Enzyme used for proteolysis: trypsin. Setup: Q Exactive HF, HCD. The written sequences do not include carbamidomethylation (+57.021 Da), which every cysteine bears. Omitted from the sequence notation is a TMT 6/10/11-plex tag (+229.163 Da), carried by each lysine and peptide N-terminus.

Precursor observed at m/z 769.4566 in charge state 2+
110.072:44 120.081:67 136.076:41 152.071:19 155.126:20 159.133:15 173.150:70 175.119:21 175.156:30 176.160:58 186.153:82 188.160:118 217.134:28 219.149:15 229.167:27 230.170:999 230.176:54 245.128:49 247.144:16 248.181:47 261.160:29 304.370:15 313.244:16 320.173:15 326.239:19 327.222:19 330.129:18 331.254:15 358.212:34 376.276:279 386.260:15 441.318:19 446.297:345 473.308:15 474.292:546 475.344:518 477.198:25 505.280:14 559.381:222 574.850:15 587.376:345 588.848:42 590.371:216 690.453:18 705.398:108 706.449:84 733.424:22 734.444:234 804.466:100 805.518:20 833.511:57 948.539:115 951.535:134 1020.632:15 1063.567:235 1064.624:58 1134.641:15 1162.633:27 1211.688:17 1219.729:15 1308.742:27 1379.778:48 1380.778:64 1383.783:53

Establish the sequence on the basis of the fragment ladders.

A precursor at m/z 769.4566 with charge 2+ means a neutral mass of 1536.899 Da.

y fragments, read from the C-terminus, starting with one water and one proton (19.018):
y1 376.276: +357.258 = K(+229.16)
y2 475.344: +99.068 = V
y3 590.371: +115.027 = D
y4 705.398: +115.027 = D
y5 804.466: +99.068 = V
y6 951.535: +147.069 = F
y7 1064.624: +113.089 = L/I
y8 1211.688: +147.064 = F
Subtracting the last y ion from MH+: 326.22 = P with the terminal +229.16

In the b series, reading runs from the N-terminus and begins at a proton (1.007):
b1 327.222: +326.215 = P with the terminal +229.16
b2 474.292: +147.070 = F
b3 587.376: +113.084 = L/I
b4 734.444: +147.068 = F
b5 833.511: +99.067 = V
b6 948.539: +115.028 = D
b7 1063.567: +115.028 = D
b8 1162.633: +99.066 = V
How far from the last b ion to MH+ minus water? 357.26 = K(+229.16)

Record: peptide PFIFVDDVK, matched; mass 1536.896 Da, calculated. Note that the steps do not separate L from I.

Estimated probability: 99%
Peak assignments: {"imm(F)": 120.081, "FV-CO internal": 219.149, "whole tag": 230.170, "FV internal": 247.144, "FI internal": 261.160, "b1": 327.222, "VDD internal": 330.129, "y1": 376.276, "a2": 446.297, "b2": 474.292, "y2": 475.344, "FVDD internal": 477.198, "a3": 559.381, "b3": 587.376, "y3": 590.371, "y4": 705.398, "a4": 706.449, "b4": 734.444, "y5": 804.466, "a5": 805.518, "b5": 833.511, "b6": 948.539, "y6": 951.535, "b7": 1063.567, "y7": 1064.624, "a8": 1134.641, "b8": 1162.633, "y8": 1211.688}